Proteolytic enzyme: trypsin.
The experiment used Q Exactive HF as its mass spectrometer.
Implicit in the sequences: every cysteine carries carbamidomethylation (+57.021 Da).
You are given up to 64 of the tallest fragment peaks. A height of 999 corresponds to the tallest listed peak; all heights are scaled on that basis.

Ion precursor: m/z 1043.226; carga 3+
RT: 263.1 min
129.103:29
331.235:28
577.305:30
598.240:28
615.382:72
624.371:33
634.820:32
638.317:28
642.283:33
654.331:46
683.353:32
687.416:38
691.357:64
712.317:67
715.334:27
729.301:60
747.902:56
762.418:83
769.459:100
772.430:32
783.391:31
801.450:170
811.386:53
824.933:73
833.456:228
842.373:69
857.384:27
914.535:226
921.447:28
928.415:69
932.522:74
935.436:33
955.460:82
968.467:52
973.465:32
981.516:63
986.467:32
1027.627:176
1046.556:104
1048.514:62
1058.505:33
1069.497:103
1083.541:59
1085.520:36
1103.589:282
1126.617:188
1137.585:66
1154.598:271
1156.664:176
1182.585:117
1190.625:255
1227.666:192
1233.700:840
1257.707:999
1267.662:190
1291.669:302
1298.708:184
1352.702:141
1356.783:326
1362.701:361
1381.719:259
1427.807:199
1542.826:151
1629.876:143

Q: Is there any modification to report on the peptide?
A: Yes, it bears oxidation on M25.

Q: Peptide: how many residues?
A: Length: 31 residues.

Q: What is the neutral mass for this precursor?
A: 3126.656 Da, from (m/z − 1.00728) × 3.

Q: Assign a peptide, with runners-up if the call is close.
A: LAKPVDGMNDLLNIATVATSGNVAM(+15.99)GQVIAK
Certainty: 0.99
Alternatives: n/a

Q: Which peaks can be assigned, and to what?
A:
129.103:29 y1-H2O
331.235:28 y3
577.305:30 unassigned
598.240:28 unassigned
615.382:72 y6
624.371:33 b6
634.820:32 unassigned
638.317:28 unassigned
642.283:33 unassigned
654.331:46 unassigned
683.353:32 unassigned
687.416:38 unassigned
691.357:64 b13++
712.317:67 unassigned
715.334:27 unassigned
729.301:60 unassigned
747.902:56 b14++
762.418:83 y7
769.459:100 y8-CH4SO
772.430:32 unassigned
783.391:31 unassigned
801.450:170 unassigned
811.386:53 unassigned
824.933:73 b16-H2O++
833.456:228 y8
842.373:69 unassigned
857.384:27 unassigned
914.535:226 unassigned
921.447:28 unassigned
928.415:69 unassigned
932.522:74 y9
935.436:33 unassigned
955.460:82 unassigned
968.467:52 unassigned
973.465:32 unassigned
981.516:63 unassigned
986.467:32 unassigned
1027.627:176 unassigned
1046.556:104 y10
1048.514:62 unassigned
1058.505:33 unassigned
1069.497:103 unassigned
1083.541:59 unassigned
1085.520:36 unassigned
1103.589:282 y11
1126.617:188 y12-CH4SO
1137.585:66 unassigned
1154.598:271 b11
1156.664:176 unassigned
1182.585:117 unassigned
1190.625:255 y12
1227.666:192 y13-CH4SO
1233.700:840 unassigned
1257.707:999 unassigned
1267.662:190 b12
1291.669:302 y13
1298.708:184 y14-CH4SO
1352.702:141 unassigned
1356.783:326 unassigned
1362.701:361 y14
1381.719:259 b13
1427.807:199 unassigned
1542.826:151 unassigned
1629.876:143 unassigned

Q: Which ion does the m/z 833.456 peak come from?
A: The peak at m/z 833.456 is y8: the last 8 residues (AMGQVIAK), charge 1+.